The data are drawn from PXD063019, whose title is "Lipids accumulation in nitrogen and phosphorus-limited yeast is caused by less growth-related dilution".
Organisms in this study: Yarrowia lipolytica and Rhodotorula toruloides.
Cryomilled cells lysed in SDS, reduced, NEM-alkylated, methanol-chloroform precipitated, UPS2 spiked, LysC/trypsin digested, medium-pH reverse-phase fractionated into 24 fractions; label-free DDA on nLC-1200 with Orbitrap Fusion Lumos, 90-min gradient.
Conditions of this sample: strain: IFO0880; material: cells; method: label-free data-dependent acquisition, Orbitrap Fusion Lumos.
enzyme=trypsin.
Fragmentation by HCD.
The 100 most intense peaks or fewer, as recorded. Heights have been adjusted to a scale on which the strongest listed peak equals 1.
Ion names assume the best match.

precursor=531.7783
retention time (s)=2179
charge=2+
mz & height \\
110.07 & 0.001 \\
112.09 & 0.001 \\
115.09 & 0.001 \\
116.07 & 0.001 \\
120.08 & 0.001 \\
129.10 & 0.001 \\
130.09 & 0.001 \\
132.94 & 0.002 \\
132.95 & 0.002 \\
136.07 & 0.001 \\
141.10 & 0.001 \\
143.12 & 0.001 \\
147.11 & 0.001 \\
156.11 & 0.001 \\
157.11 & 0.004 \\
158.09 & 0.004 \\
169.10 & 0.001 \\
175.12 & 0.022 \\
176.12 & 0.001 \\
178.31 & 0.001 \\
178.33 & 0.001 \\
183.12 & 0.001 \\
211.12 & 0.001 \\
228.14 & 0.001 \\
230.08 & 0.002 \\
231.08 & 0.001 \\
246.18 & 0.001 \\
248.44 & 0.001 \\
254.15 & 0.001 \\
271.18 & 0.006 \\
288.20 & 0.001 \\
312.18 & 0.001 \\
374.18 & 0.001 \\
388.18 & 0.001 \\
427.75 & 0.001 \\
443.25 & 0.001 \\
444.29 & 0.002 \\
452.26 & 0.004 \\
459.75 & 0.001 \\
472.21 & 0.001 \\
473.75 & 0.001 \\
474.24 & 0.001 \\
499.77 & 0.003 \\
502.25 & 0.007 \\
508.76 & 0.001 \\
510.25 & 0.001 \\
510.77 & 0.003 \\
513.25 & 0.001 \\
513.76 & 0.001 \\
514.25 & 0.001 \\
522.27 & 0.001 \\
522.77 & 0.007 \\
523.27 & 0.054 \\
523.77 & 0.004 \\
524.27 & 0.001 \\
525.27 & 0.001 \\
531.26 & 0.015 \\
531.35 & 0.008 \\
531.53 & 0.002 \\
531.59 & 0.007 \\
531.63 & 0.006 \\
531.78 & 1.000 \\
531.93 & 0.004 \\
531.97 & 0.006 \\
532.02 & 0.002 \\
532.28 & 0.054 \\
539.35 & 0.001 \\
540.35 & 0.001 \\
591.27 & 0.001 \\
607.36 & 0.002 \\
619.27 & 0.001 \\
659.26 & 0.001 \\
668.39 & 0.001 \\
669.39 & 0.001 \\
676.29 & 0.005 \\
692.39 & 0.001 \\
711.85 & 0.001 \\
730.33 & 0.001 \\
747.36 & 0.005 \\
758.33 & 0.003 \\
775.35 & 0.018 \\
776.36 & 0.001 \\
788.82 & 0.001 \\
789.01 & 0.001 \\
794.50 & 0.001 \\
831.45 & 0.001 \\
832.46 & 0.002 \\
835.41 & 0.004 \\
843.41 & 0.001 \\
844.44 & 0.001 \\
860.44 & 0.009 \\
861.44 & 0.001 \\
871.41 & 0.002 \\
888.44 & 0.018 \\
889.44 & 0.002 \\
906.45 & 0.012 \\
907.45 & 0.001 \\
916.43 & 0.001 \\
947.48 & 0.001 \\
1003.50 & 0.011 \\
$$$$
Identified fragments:
imm(R-NH3): 112.09
imm(Y): 136.07
y1-H2O: 157.11
y1-NH3: 158.09
y1: 175.12
y1 iso1: 176.12
b2-NH3: 211.12
b2: 228.14
y2-NH3: 271.18
y2: 288.20
b6 2+: 388.18
y4: 444.29
p-H2O 2+: 522.77
p-NH3 2+: 523.27
p-NH3 2+ iso1: 523.77
p-NH3 2+ iso2: 524.27
p 2+: 531.78
a4: 591.27
y5: 607.36
b4: 619.27
b5-NH3: 659.26
b5: 676.29
a6: 747.36
b6-NH3: 758.33
b6: 775.35
b6 iso1: 776.36
y6: 835.41
a7: 860.44
a7 iso1: 861.44
b7-NH3: 871.41
b7: 888.44
b7 iso1: 889.44
y7: 906.45
y7 iso1: 907.45
Possible identities:
1. RAC(nem)YGVLR: 0.99
Chemical formula: C46H75N15O12S; Calculated monoisotopic mass: 1061.5440 Da; Mass error: -1.9 ppm; Matched intensity: 87%; Cleavages seen: 7 of 7; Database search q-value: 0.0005